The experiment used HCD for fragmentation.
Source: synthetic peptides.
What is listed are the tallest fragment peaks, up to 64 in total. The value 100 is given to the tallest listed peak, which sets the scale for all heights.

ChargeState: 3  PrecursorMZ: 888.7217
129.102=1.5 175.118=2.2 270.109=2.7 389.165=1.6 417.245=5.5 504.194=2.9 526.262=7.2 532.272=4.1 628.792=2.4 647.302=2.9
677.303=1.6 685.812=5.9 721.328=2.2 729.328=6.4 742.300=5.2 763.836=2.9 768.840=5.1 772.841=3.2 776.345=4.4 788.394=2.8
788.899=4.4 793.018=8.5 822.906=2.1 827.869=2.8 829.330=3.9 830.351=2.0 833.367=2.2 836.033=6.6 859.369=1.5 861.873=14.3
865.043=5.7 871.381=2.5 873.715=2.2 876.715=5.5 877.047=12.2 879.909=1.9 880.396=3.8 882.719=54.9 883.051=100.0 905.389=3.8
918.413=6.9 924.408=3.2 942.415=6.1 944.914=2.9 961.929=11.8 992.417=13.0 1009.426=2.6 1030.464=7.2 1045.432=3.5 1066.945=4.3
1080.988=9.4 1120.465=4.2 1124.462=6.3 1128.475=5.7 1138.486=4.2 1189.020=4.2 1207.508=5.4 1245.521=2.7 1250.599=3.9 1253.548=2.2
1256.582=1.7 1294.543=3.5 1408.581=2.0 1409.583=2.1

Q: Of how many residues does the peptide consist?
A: The peptide has 24 residues.

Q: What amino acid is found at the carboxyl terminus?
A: Arginine, R.

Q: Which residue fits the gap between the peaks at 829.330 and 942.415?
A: Gap of 113.085 observed, consistent with residue mass 113.084 for leucine or isoleucine (L/I).

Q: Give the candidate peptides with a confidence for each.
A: ASETDTHSIGEKNSSQSEEDDIER [0.99]

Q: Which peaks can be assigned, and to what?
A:
m/z 175.118: y1 +R
m/z 417.245: y3 +IE
m/z 532.272: y4 +D
m/z 647.302: y5 +D
m/z 776.345: y6 +E
m/z 905.389: y7 +E
m/z 992.417: y8 +S
m/z 1120.465: y9 +Q
m/z 1207.508: y10 +S
m/z 1294.543: y11 +S
m/z 1408.581: y12 +N
m/z 768.840: y13 2+ +K
m/z 833.367: y14 2+ +E
m/z 861.873: y15 2+ +G
m/z 918.413: y16 2+ +I
m/z 961.929: y17 2+ +S
m/z 1030.464: y18 2+ +H
m/z 1080.988: y19 2+ +T
m/z 1138.486: y20 2+ +D
m/z 1189.020: y21 2+ +T
m/z 793.018: y21 3+
m/z 1253.548: y22 2+ +E
m/z 836.033: y22 3+
m/z 865.043: y23 3+ +S
m/z 389.165: b4
m/z 504.194: b5 +D
m/z 742.300: b7 +TH
m/z 829.330: b8 +S
m/z 942.415: b9 +I
m/z 1128.475: b11 +GE
m/z 1256.582: b12 +K
m/z 628.792: b12 2+
m/z 685.812: b13 2+ +N
m/z 729.328: b14 2+ +S
m/z 772.841: b15 2+ +S
m/z 880.396: b17 2+ +QS
m/z 944.914: b18 2+ +E
m/z 1009.426: b19 2+ +E
m/z 1066.945: b20 2+ +D
m/z 1124.462: b21 2+ +D
m/z 1245.521: b23 2+ +IE
m/z 270.109: b3-H2O
m/z 924.408: b9-H2O
m/z 677.303: b13-NH3 2+
m/z 763.836: b15-H2O 2+
m/z 827.869: b16-H2O 2+
m/z 871.381: b17-H2O 2+
m/z 882.719: p-H2O 3+
m/z 883.051: p-NH3 3+
m/z 1409.583: y12 isotope